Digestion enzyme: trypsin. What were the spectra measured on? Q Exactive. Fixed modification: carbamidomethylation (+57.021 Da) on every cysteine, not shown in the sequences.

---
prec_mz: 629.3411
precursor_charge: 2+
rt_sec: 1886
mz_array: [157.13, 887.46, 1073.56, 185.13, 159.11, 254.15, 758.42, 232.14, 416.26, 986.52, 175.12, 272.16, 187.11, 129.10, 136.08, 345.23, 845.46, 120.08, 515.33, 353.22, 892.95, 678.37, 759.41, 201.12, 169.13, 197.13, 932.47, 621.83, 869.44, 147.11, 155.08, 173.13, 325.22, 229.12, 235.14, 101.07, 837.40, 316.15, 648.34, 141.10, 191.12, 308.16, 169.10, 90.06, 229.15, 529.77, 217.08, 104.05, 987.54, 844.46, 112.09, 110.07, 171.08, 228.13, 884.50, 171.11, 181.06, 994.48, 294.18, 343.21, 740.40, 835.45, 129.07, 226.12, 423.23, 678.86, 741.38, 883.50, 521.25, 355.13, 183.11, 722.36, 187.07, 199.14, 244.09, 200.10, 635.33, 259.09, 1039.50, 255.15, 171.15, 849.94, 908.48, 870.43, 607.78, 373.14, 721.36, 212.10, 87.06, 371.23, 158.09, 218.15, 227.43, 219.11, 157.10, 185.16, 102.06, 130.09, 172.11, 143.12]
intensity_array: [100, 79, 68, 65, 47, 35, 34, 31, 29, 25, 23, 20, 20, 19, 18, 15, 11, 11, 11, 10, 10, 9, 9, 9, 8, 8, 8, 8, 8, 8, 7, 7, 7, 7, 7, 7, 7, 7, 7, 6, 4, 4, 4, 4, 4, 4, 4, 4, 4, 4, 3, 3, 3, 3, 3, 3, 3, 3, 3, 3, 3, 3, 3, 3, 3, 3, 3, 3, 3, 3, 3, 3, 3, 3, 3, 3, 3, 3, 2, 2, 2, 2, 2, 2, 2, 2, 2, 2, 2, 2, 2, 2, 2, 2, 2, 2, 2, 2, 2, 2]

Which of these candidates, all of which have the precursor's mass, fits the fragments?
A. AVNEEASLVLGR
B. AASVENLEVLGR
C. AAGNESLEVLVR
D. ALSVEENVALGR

D fits best. Matching b and y ions: 4 for A, 3 for B, 2 for C and 12 for D.

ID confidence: 99%
Assigned peaks:
m/z 175.12: y1
m/z 232.14: y2
m/z 345.23: y3
m/z 416.26: y4
m/z 515.33: y5
m/z 758.42: y7
m/z 887.46: y8
m/z 986.52: y9
m/z 1073.56: y10
m/z 185.13: b2
m/z 272.16: b3
m/z 371.23: b4
m/z 158.09: y1-NH3
m/z 740.40: y7-H2O
m/z 741.38: y7-NH3
m/z 870.43: y8-NH3
m/z 254.15: b3-H2O
m/z 353.22: b4-H2O
m/z 157.13: a2
m/z 143.12: int(VA-CO)
m/z 159.11: int(SV-CO)
m/z 169.10: int(SV-H2O)
m/z 171.11: int(VA)
m/z 173.13: int(LS-CO)
m/z 183.11: int(LS-H2O)
m/z 187.11: int(SV)
m/z 201.12: int(LS)
m/z 229.12: int(VE)
m/z 244.09: int(EN)
m/z 259.09: int(EE)
m/z 316.15: int(SVE)
m/z 355.13: int(EEN-H2O)
m/z 373.14: int(EEN)
m/z 87.06: imm(N)
m/z 102.06: imm(E)
m/z 112.09: imm(R-NH3)